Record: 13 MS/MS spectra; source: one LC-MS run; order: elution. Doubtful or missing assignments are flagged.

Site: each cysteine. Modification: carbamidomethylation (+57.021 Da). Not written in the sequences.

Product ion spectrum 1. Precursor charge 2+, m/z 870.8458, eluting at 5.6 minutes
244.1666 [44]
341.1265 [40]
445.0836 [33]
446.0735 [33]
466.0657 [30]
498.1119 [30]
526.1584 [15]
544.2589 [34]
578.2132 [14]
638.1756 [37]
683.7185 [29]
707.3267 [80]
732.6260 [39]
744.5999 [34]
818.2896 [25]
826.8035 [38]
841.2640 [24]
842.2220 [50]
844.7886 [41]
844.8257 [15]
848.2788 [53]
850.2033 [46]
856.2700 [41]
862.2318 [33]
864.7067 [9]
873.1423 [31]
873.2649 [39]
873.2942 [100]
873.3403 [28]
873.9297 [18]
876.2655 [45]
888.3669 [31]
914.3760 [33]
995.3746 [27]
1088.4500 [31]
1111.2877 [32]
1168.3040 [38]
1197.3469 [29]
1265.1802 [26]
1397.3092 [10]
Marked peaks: -
First choice: no reliable match
Precursor neutral mass: 1739.677 Da

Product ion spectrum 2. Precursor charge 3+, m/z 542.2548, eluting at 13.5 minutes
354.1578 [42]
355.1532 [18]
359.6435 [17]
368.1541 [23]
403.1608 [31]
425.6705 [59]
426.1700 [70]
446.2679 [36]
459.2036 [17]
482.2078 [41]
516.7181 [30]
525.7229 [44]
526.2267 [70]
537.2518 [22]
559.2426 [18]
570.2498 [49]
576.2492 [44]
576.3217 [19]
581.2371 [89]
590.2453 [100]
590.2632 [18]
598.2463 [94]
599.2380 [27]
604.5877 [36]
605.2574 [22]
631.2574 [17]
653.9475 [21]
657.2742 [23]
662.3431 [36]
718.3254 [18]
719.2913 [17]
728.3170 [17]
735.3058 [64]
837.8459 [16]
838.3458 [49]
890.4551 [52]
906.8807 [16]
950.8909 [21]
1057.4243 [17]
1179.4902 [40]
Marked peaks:
ion	m/z
y3+	446.2679
y5+	662.3431
y7+	890.4551
b5+	598.2463
b6+	735.3058
b6++	368.1541
b7++	425.6705
b8++	482.2078
b9++	525.7229
b10+	1179.4902
b10++	590.2453
b6-NH3++	359.6435
b9-H2O++	516.7181
b10-H2O++	581.2371
a5+	570.2498
First choice: RHCSGHDLSEWLK (prob. 0.99)
Elemental formula: C69H105N23O21S; Theoretical neutral mass: 1623.7576 Da; Precursor error: -9.2 ppm; Share of listed intensity explained: 53%; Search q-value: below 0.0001; Precursor neutral mass: 1623.743 Da; Order not fixed by the main ion series: R1-G5, W11-K13

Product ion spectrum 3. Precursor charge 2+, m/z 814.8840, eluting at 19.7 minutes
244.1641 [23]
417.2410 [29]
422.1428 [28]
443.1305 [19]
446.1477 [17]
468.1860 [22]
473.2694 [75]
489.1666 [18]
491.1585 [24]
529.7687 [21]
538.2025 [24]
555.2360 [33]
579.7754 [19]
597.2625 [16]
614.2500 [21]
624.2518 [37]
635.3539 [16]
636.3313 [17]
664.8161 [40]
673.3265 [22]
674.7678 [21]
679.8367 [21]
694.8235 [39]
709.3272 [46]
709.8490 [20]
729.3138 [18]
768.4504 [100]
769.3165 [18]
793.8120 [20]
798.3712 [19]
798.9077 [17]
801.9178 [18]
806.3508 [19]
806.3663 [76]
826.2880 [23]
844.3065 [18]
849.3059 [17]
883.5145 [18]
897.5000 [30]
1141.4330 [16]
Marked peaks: -
First choice: not identified
Precursor neutral mass: 1627.753 Da

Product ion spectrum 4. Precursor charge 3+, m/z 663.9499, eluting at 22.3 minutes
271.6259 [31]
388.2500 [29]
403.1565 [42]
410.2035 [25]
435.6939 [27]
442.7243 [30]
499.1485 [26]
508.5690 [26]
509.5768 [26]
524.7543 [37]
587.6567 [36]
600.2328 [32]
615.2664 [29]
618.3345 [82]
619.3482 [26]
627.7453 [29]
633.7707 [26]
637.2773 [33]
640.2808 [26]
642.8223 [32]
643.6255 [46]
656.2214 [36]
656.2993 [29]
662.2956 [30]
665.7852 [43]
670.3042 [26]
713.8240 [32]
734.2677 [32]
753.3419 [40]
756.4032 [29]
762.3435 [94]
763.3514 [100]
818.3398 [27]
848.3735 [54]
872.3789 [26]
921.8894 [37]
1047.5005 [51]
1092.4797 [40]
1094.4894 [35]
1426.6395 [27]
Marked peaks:
ion	m/z
y3+	388.2500
y5+	618.3345
y7++	442.7243
y8+	1047.5005
y10++	670.3042
y11+	1426.6395
y11++	713.8240
y12++	762.3435
y14++	848.3735
y15++	921.8894
y12-H2O++	753.3419
b4-CH4SO+	403.1565
First choice: FM[+15.9949]GDPSYEYEHTELQK (prob. 0.99)
Elemental formula: C88H124N20O31S; Theoretical neutral mass: 1988.8462 Da; Precursor error: -9.2 ppm; Share of listed intensity explained: 37%; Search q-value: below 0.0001; Precursor neutral mass: 1988.828 Da; Order not fixed by the main ion series: G3-D4, Y7-E8, E10-H11, T12-E13, L14-K16

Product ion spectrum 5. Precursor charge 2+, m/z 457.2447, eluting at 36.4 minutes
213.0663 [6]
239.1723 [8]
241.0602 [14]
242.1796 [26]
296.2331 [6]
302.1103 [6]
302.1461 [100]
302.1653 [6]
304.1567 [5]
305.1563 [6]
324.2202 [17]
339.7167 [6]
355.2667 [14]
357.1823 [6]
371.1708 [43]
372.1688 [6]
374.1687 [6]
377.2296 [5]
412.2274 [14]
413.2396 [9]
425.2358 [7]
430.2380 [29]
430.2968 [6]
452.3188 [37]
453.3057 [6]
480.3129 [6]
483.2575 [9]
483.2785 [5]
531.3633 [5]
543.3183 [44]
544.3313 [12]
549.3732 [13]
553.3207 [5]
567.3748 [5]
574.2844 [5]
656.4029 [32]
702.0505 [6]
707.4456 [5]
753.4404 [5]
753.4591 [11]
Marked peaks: -
First choice: none found
Precursor neutral mass: 912.475 Da

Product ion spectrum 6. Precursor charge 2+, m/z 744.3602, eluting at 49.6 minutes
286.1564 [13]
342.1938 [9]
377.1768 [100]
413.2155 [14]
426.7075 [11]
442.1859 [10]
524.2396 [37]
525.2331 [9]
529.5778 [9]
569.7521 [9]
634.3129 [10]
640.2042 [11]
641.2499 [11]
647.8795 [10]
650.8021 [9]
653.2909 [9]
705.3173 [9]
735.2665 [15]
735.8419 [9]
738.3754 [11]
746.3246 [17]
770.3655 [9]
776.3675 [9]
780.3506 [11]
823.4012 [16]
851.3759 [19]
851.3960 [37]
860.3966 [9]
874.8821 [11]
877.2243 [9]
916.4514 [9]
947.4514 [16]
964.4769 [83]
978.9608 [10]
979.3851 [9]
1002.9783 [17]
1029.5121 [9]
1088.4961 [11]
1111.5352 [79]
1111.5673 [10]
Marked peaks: -
First choice: unassigned
Precursor neutral mass: 1486.706 Da

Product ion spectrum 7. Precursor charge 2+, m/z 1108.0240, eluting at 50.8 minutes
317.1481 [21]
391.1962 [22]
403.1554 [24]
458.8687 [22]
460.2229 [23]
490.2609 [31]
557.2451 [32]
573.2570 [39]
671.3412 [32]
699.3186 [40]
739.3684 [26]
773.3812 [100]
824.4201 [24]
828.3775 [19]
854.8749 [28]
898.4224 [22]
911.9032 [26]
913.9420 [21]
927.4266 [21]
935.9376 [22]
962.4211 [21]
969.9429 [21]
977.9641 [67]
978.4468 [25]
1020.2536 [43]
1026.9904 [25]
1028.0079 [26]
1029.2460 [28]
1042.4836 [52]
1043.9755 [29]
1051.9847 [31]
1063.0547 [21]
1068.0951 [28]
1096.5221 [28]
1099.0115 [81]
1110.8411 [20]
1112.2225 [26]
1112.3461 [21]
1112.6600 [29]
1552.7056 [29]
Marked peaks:
ion	m/z
y3+	391.1962
y4+	490.2609
y7+	773.3812
y19++	977.9641
b6+	573.2570
b9+	898.4224
b19++	978.4468
b20++	1042.4836
b17-NH3++	854.8749
b19-NH3++	969.9429
parent-H2O++	1099.0115
First choice: YPPGGTPVEVSKDDPGEVMQL (prob. 0.90)
Elemental formula: C97H151N23O34S; Theoretical neutral mass: 2214.0515 Da; Precursor error: -8.1 ppm; Share of listed intensity explained: 39%; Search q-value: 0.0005; Precursor neutral mass: 2214.033 Da; Order not fixed by the main ion series: Y1-P2, P3-T6, P7-E9, V10-D14, P15-E17

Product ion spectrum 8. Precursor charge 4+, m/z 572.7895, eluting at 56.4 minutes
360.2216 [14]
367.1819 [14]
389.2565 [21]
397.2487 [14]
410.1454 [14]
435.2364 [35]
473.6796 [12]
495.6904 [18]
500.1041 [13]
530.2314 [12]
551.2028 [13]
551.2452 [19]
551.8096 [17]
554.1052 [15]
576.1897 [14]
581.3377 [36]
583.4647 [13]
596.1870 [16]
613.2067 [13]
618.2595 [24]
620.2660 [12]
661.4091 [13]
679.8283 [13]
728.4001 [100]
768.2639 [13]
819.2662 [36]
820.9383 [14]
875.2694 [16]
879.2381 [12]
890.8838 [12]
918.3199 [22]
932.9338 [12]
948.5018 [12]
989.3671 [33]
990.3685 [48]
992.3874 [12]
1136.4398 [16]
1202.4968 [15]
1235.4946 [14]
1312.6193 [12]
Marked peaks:
ion	m/z
y3+	397.2487
y5+	581.3377
y6+	728.4001
b10+	1235.4946
b10++	618.2595
First choice: VFAVDQHCYDVLIFPSHLK (prob. 0.60)
Precursor neutral mass: 2287.129 Da

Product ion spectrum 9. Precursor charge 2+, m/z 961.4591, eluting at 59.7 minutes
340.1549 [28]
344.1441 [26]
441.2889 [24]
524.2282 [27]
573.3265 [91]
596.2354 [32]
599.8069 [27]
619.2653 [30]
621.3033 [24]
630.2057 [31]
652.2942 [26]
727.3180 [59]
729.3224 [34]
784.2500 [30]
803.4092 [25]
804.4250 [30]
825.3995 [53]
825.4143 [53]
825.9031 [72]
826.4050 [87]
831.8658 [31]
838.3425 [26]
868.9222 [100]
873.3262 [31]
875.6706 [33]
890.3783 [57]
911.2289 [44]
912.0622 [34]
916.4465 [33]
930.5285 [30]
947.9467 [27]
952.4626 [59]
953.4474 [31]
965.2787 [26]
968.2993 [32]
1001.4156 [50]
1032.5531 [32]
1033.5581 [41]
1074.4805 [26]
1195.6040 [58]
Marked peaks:
ion	m/z
y5+	573.3265
y9+	1032.5531
y10+	1195.6040
y14++	825.4143
y15++	868.9222
b7+	727.3180
b8+	890.3783
b6-H2O+	596.2354
b9-NH3+	1001.4156
parent-H2O++	952.4626
y9+ 13C	1033.5581
First choice: GQSPEDIYQM[+15.9949]ALNQALK (prob. 0.90)
Elemental formula: C82H132N22O29S; Theoretical neutral mass: 1920.9251 Da; Precursor error: -11.2 ppm; Share of listed intensity explained: 39%; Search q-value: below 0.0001; Precursor neutral mass: 1920.904 Da; Order not fixed by the main ion series: G1-Q2, P4-I7, Q9-L12, N13-K17

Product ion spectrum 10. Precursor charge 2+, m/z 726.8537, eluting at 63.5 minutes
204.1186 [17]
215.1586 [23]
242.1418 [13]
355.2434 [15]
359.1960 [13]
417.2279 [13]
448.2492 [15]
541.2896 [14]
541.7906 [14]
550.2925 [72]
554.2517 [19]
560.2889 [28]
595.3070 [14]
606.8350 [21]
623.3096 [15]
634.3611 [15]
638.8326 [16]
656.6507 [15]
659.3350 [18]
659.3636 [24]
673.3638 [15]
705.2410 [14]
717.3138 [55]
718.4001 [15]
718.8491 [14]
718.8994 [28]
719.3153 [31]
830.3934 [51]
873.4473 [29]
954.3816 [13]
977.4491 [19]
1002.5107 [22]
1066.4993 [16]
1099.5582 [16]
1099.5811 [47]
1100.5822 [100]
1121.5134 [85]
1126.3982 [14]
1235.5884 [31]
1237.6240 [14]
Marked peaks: -
First choice: no reliable match
Precursor neutral mass: 1451.693 Da

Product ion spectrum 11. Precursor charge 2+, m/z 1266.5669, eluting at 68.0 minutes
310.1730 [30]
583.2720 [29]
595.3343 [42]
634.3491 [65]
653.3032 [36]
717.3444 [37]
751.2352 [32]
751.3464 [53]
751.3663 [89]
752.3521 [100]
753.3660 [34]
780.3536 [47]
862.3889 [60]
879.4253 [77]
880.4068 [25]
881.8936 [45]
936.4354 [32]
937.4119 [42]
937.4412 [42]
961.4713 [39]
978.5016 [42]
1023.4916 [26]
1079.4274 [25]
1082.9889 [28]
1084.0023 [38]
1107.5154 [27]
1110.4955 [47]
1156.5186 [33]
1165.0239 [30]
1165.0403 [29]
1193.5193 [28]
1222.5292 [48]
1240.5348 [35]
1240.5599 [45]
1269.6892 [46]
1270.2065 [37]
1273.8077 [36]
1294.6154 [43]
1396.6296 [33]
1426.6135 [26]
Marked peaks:
ion	m/z
y2+	310.1730
y6+	751.3663
y8+	936.4354
y9+	1023.4916
y10+	1110.4955
y19++	1082.9889
b7+	780.3536
b8+	879.4253
b9+	978.5016
b10+	1107.5154
y7-NH3+	862.3889
y11-NH3+	1222.5292
a7+	752.3521
First choice: GFYPSDIVVEWESSGQPENTYK (prob. 0.90)
Elemental formula: C115H162N26O39; Theoretical neutral mass: 2531.1492 Da; Precursor error: -11.8 ppm; Share of listed intensity explained: 39%; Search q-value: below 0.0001; Precursor neutral mass: 2531.119 Da; Order not fixed by the main ion series: G1-Y3, P4-I7, W11-E12, G15-Q16, P17-T20, Y21-K22

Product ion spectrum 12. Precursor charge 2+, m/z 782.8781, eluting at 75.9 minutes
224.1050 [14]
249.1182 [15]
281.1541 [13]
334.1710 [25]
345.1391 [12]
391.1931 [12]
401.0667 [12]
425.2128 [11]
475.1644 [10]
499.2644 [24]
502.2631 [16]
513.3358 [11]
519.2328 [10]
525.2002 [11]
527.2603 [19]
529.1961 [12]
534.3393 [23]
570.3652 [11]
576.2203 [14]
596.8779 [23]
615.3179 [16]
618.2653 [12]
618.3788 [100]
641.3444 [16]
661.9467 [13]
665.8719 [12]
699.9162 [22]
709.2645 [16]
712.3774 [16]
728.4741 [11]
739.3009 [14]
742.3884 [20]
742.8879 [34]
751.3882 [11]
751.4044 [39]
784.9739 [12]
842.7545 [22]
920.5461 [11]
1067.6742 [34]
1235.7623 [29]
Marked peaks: -
First choice: not identified
Precursor neutral mass: 1563.742 Da

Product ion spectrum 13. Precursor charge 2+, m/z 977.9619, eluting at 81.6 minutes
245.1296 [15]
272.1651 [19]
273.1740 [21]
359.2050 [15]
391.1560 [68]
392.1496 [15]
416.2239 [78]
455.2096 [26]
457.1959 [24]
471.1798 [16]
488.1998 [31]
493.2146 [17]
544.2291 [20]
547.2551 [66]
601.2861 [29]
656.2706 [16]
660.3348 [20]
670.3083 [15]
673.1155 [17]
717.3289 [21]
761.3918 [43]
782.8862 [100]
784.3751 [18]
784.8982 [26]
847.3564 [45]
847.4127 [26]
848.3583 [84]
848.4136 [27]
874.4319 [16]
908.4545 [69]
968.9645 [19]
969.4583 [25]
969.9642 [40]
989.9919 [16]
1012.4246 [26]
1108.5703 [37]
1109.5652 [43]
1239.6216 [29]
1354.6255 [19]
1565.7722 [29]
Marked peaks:
ion	m/z
y2+	272.1651
y3+	359.2050
y4+	416.2239
y5+	547.2551
y6+	660.3348
y7+	761.3918
y8+	908.4545
y10+	1108.5703
y11+	1239.6216
y12+	1354.6255
y14++	782.8862
y15++	847.4127
b3+	391.1560
b4+	488.1998
b5+	601.2861
b7+	847.3564
b4-NH3+	471.1798
parent-H2O++	968.9645
parent-NH3++	969.4583
internal-LM	245.1296
internal-EPLD	455.2096
parent-NH3++ 13C	969.9642
y10+ 13C	1109.5652
First choice: FNEPLDMSLFTLMGSPR (prob. 0.99)
Elemental formula: C87H135N21O26S2; Theoretical neutral mass: 1953.9329 Da; Precursor error: -12.1 ppm; Share of listed intensity explained: 68%; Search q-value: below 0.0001; Precursor neutral mass: 1953.909 Da; Order not fixed by the main ion series: F1-N2, S8-L9, P16-R17

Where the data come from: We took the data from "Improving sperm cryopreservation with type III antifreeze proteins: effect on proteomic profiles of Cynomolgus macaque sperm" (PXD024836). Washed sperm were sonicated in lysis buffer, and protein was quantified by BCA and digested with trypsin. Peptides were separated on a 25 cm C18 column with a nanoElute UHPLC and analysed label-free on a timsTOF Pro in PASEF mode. Recorded for this sample: organism: Macaca fascicularis; material: sperm. The digesting enzyme was trypsin. The peptides were measured on timsTOF Pro.